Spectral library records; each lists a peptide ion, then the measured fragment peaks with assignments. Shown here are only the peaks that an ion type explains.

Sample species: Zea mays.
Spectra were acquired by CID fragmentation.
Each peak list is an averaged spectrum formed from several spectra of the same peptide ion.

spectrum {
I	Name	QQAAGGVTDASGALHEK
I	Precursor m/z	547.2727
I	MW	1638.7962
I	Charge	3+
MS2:
240.093 | 11 <b2-NH3>
311.128 | 23 <b3-NH3>
381.179 | 10 <b4-H2O>
382.164 | 10 <b4-NH3>
399.190 | 8 <b4>
413.207 | 33 <y3>
439.188 | 8 <b5-NH3>
495.222 | 35 <b6-H2O>
496.211 | 22 <b6-NH3>
513.233 | 35 <b6>
514.746 | 15 <y10++>
526.290 | 18 <y4>
584.304 | 9 <a7>
594.291 | 32 <b7-H2O>
595.274 | 24 <b7-NH3>
597.324 | 21 <y5>
612.301 | 24 <b7>
621.299 | 19 <y13++>
654.346 | 61 <y6>
656.820 | 14 <y14++>
692.333 | 11 <y15++>
695.339 | 8 <b8-H2O>
741.377 | 100 <y7>
810.362 | 17 <b9-H2O>
812.413 | 55 <y8>
828.375 | 13 <b9>
927.440 | 58 <y9>
1010.475 | 10 <y10-H2O>
1028.485 | 42 <y10>
}
Probability correct: 99%

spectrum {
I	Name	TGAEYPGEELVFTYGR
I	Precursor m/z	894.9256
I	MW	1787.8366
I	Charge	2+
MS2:
331.156 | 11 <a4>
341.141 | 11 <b4-H2O>
359.151 | 45 <b4>
395.199 | 11 <y3>
494.216 | 60 <a5>
496.248 | 17 <y4>
504.201 | 22 <b5-H2O>
522.214 | 100 <b5>
619.265 | 8 <b6>
634.310 | 21 <y11++>
643.314 | 49 <y5>
715.844 | 12 <y12++>
855.458 | 9 <y7>
885.911 | 13 <precursor-H2O++>
984.519 | 10 <y8>
1170.550 | 9 <y10>
1267.612 | 85 <y11>
}
Probability correct: 99%

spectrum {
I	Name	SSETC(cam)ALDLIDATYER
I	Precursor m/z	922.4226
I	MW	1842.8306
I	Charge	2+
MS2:
446.195 | 16 <TC(cam)AL internal>
467.216 | 24 <y3>
547.176 | 19 <b5-H2O>
565.185 | 18 <b5>
568.266 | 19 <y4>
618.210 | 17 <b6-H2O>
636.218 | 39 <b6>
639.301 | 25 <y5>
731.296 | 26 <b7-H2O>
749.305 | 47 <b7>
754.326 | 100 <y6>
864.329 | 25 <b8>
867.409 | 59 <y7>
913.410 | 26 <precursor-H2O++>
977.415 | 21 <b9>
980.494 | 29 <y8>
1090.493 | 18 <b10>
1095.519 | 75 <y9>
1208.604 | 20 <y10>
1209.594 | 21 <y10 isotope>
1279.647 | 14 <y11>
1280.641 | 14 <y11 isotope>
1439.666 | 14 <y12>
}
Probability correct: 99%